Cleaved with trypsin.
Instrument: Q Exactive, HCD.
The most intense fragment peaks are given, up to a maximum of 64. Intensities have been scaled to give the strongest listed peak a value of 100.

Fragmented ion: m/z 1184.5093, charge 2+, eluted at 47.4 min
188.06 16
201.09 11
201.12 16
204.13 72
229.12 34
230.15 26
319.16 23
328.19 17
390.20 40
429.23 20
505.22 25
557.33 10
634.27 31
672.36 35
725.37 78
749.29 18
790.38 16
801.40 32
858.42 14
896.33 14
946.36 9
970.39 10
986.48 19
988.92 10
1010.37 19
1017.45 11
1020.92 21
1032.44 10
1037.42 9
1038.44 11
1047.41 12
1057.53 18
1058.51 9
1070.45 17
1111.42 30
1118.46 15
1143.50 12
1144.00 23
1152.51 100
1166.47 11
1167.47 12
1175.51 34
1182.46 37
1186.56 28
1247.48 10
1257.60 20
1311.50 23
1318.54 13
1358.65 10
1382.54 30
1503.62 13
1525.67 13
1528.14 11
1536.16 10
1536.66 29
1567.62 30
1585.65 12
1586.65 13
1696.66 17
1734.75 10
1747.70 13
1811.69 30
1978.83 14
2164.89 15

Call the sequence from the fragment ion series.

The precursor appears at m/z 1184.5093 with charge 2+; its neutral mass is 2367.004 Da.

y series, reading in from the C-terminus, initial value water plus a proton (19.018):
y2 204.13: +185.11 = a mass that would fit G + K
y3 319.16: +115.03 = D
y4 390.20: +71.04 = A
y5 505.22: +115.02 = D
y6 634.27: +129.05 = E
y7 749.29: +115.02 = D
y8 896.33: +147.04 = M(+15.99)
y9 1010.37: +114.04 = N
y10 1111.42: +101.05 = T
y11 1182.46: +71.04 = A
y12 1311.50: +129.04 = E
y13 1382.54: +71.04 = A
y15 1567.62: +185.08 = a mass that would fit A + N, or G + Q
y16 1696.66: +129.04 = E
y17 1811.69: +115.03 = D
From the last y ion up to MH+: 556.32 = a gap (residues unknown)

b series, N-terminal residue first, counted from a proton (1.007):
b2 229.12: +228.11 = a mass that would fit D + L/I, or E + V, or M + P
b3 328.19: +99.07 = V
b4 429.23: +101.04 = T
b5 557.33: +128.10 = K
b6 672.36: +115.03 = D
b7 801.40: +129.04 = E
b8 858.42: +57.02 = G
b9 986.48: +128.06 = Q
b10 1057.53: +71.05 = A
b11 1186.56: +129.03 = E
b12 1257.60: +71.04 = A
b13 1358.65: +101.05 = T
b? 1734.75: +376.10 = a gap (residues unknown)
b? 1978.83: +244.08 = a mass that would fit D + E, or M(+15.99) + P
b? 2164.89: +186.06 = a mass that would fit W, or A + D, or E + G
Whole peptide (MH+, less water) minus the last b ion: 185.11 = a mass that would fit G + K

Sequence with mass gaps: {228.11}VTKDEGQAEATNM(+15.99)DEDAD{185.11}.

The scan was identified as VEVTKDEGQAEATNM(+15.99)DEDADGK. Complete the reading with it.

Gap 228.11 -> VE (228.111)
Gap 185.11 -> GK (185.116)
Calculated mass 2367.002 Da; observed 2367.004 Da.

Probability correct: 0.99
Peaks accounted for: 201.09: internal AE; 201.12: a2; 204.13: y2; 229.12: b2; 230.15: internal TK; 319.16: y3; 328.19: b3; 390.20: y4; 429.23: b4; 505.22: y5; 557.33: b5; 634.27: y6; 672.36: b6; 749.29: y7; 801.40: b7; 858.42: b8; 896.33: y8; 970.39: y18 2+; 986.48: b9; 988.92: y19-CH4SO 2+; 1010.37: y9; 1020.92: y19 2+; 1057.53: b10; 1070.45: y20 2+; 1111.42: y10; 1118.46: y11-CH4SO; 1152.51: precursor-CH4SO 2+; 1175.51: precursor-H2O 2+; 1182.46: y11; 1186.56: b11; 1257.60: b12; 1311.50: y12; 1318.54: y13-CH4SO; 1358.65: b13; 1382.54: y13; 1503.62: y15-CH4SO; 1567.62: y15; 1696.66: y16; 1734.75: b16; 1747.70: y17-CH4SO; 1811.69: y17; 1978.83: b18; 2164.89: b20